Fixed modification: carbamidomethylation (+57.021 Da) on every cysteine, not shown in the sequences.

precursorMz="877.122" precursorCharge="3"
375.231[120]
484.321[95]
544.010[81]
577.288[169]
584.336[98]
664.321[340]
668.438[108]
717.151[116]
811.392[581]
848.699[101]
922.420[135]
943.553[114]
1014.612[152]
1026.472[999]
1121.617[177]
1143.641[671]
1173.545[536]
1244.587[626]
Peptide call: LKLELAQFAELEAFSQFSSDLDK
Assignment confidence: 0.99
Monoisotopic mass: 2628.3323 Da
Matched intensity: 89%
Bond coverage: 12 of 22
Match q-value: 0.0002
Protein: ATP synthase subunit alpha, chloroplastic (atpA, P56757)
Protein's organism: Arabidopsis thaliana
Observed mass: 2628.344 Da
Peak assignments: 375.231 = y3; 577.288 = y5; 664.321 = y6; 811.392 = y7; 1026.472 = y9; 1173.545 = y10; 1244.587 = y11; 484.321 = b4; 668.438 = b6; 943.553 = b8; 1014.612 = b9; 1143.641 = b10; 922.420 = y8-NH3

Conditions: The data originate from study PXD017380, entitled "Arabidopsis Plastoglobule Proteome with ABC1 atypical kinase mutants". Source species: Arabidopsis thaliana. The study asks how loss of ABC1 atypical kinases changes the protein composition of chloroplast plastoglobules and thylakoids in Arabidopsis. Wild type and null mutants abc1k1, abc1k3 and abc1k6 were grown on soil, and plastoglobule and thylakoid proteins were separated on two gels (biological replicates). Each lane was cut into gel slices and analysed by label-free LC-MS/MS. Protease used: trypsin. These spectra were measured on Q Exactive.